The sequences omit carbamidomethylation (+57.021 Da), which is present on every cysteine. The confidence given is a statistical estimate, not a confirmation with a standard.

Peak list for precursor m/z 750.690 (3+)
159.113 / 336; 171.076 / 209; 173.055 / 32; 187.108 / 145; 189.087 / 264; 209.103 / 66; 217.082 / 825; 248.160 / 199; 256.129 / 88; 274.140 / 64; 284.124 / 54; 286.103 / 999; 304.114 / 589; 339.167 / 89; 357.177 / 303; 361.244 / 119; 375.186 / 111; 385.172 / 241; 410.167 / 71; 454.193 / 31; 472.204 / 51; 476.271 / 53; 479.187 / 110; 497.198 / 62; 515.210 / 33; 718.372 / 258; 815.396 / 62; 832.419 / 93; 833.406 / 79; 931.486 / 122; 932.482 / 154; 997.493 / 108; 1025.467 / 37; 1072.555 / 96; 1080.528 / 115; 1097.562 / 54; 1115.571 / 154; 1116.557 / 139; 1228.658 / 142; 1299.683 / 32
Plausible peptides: not identified
Observed mass: 2249.048 Da

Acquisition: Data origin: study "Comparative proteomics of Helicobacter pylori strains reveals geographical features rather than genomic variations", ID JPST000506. Recorded for this sample: organism: Helicobacter pylori. Proteolytic enzyme: trypsin.